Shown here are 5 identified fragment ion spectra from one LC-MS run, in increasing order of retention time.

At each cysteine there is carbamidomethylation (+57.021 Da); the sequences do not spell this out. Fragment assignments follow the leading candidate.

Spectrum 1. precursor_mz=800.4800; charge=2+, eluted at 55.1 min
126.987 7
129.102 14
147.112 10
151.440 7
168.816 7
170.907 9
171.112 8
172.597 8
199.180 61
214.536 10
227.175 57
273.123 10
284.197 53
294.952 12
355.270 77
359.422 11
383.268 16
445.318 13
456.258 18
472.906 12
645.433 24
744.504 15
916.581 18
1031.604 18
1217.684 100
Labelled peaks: y11 (1217.684), a4 (355.270), a2 (199.180), b2 (227.175), b3 (284.197), y6 (645.433), y10 (1031.604), int. LGVW (456.258), y9 (916.581), b4 (383.268), y7 (744.504), y1-H2O (129.102), y4 (445.318), y1 (147.112), int. LG (171.112)
Assignment: ILGVWDTAVSLGKLK
Estimated probability: 99%
Molecular formula: C75H126N18O20
Taxon: Homo sapiens
Order not shown by the fragments: T7-A8, S10-L11, G12-L14

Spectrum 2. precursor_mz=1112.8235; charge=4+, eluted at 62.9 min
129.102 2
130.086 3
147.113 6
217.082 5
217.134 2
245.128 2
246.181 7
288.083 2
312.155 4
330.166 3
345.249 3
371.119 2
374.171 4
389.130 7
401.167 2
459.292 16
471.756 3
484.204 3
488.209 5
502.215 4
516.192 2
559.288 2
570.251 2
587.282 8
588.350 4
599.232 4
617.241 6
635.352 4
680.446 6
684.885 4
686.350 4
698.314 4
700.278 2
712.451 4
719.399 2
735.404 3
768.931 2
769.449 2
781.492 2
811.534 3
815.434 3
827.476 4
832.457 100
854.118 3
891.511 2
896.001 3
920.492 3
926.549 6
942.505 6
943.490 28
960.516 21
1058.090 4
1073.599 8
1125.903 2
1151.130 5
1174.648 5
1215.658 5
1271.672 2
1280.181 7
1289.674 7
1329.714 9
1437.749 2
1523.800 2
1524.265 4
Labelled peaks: y7 (832.457), y8-NH3 (943.490), y8 (960.516), y4 (459.292), b24²⁺ (1329.714), y9 (1073.599), int. PFENV (587.282), int. TDGD (389.130), b23²⁺ (1280.181), y11 (1289.674), y2 (246.181), y1 (147.113), y8-H2O (942.505), b8 (926.549), y10 (1174.648), int. TD (217.082), b21²⁺ (1151.130), b22²⁺ (1215.658), b12²⁺ (635.352), int. EVT-H2O (312.155), b13²⁺ (684.885), b20²⁺ (1058.090), int. PFE (374.171), b16²⁺ (827.476), int. PFENVV (686.350), b6 (712.451), y1-NH3 (130.086), b17²⁺ (896.001), y8-H2O²⁺ (471.756), y3 (345.249), int. EVT (330.166), y7-NH3 (815.434), y6 (735.404), b25³⁺ (920.492), y1-H2O (129.102), int. PF-CO (217.134), b31³⁺ (1125.903), int. DGD (288.083), y11-H2O (1271.672), int. DGDL (401.167), int. PF (245.128), b14-H2O²⁺ (719.399), b26²⁺ (1437.749), b15-H2O²⁺ (768.931)
Assignment: VPVRFLVDSGAQVSVVHPNLWEEVTDGDLDTLQPFENVVK
Estimated probability: 99%
Molecular formula: C201H311N51O63
Taxon: Homo sapiens
Order not shown by the fragments: V1-L6, V7-D8, S9-Q12, S14-V16, P18-L20, G27-L29, F35-E36

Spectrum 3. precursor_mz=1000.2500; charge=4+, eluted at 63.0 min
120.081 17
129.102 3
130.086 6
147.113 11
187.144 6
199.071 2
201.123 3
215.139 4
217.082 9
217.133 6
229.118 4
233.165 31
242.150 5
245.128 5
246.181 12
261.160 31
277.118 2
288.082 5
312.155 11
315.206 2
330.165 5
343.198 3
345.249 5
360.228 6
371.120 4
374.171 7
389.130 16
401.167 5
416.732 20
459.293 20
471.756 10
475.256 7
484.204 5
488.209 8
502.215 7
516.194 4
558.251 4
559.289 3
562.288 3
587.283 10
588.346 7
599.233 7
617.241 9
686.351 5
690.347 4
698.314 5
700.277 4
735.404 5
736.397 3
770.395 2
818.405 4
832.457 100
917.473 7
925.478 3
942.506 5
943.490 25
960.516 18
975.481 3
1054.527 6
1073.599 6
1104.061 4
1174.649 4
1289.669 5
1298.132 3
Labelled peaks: y7 (832.457), b2 (261.160), a2 (233.165), y8-NH3 (943.490), y4 (459.293), y7²⁺ (416.732), y8 (960.516), immonium F (120.081), int. TDGD (389.130), y2 (246.181), int. EVT-H2O (312.155), y1 (147.113), int. PFENV (587.283), y8-H2O²⁺ (471.756), int. TD (217.082), int. PFE (374.171), b4 (475.256), b9 (917.473), y9 (1073.599), y1-NH3 (130.086), int. PF-CO (217.133), b19²⁺ (1054.527), b3 (360.228), int. TL-CO (187.144), y11 (1289.669), int. LQ (242.150), int. DGD (288.082), y8-H2O (942.506), int. EVT (330.165), y6 (735.404), int. PFENVV (686.351), int. PF (245.128), y3 (345.249), int. DGDL (401.167), b20²⁺ (1104.061), b8 (818.405), int. TL (215.139), int. EV (229.118), y10 (1174.649), b7 (690.347), y1-H2O (129.102), b5 (562.288), int. VT (201.123), b24²⁺ (1298.132), b17²⁺ (925.478), int. TLQ (343.198), int. FE (277.118), int. TD-H2O (199.071)
Assignment: FLVDSGAQVSVVHPNLWEEVTDGDLDTLQPFENVVK picked at isotope +1
Estimated probability: 90%
Molecular formula: C180H274N44O59
Taxon: Homo sapiens
Order not shown by the fragments: F1-L2, G6-A7, S10-W17, T21-D24, F31-E32

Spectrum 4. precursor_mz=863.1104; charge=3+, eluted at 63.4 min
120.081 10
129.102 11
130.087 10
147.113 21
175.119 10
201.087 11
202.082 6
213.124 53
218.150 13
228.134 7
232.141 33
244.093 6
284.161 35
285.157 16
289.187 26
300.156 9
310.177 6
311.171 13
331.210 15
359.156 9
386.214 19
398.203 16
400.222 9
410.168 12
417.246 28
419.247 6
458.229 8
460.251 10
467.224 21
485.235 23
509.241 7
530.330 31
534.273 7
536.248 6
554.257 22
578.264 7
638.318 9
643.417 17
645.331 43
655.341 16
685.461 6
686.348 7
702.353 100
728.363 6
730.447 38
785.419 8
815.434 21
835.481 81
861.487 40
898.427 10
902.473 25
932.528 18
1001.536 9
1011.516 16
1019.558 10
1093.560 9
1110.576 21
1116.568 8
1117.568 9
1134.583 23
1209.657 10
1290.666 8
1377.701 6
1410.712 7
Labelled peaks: y8 (861.487), y7 (730.447), y5 (530.330), y4 (417.246), y3 (289.187), y11 (1134.583), b11 (1110.576), y1 (147.113), y9 (932.528), y6 (643.417), b6 (655.341), int. NLG (285.157), b10 (1011.516), y2 (218.150), b2 (201.087), y1-H2O (129.102), y10 (1019.558), y1-NH3 (130.087), b12 (1209.657), b9 (898.427), b11-NH3 (1093.560), y4-NH3 (400.222), b3 (300.156), int. SGVD (359.156), y11-H2O+i (1117.568), b6-NH3 (638.318), y11-H2O (1116.568), y13 (1290.666), int. LGG (228.134), y14 (1377.701), int. GGE (244.093)
Assignment: AEVQNLGGELVVSGVDSAMSLIQAAK picked at isotope +1
Estimated probability: 90%
Molecular formula: C110H188N30O39S
Taxon: Homo sapiens
Order not shown by the fragments: A1-E2, Q4-L6, G7-E9, G14-V15

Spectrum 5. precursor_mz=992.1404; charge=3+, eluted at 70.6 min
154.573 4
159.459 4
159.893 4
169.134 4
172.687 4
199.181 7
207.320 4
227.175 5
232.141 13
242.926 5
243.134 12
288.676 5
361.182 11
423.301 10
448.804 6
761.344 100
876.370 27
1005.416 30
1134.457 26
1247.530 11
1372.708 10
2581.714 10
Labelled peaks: y7 (761.344), y9 (1005.416), y8 (876.370), y10 (1134.457), y2 (232.141), int. LE (243.134), y11 (1247.530), y3 (361.182), b4 (423.301), a2 (199.181), b2 (227.175)
Assignment: LLPVGGSLEDEFDLELIEEDPSSEEGR
Estimated probability: 90%
Molecular formula: C128H200N30O51
Taxon: Homo sapiens
Order not shown by the fragments: P3-V4, G5-L16, P21-E24, G26-R27

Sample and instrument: Material from Homo sapiens was analysed. The protease here was trypsin. For these spectra the fragmentation method was HCD.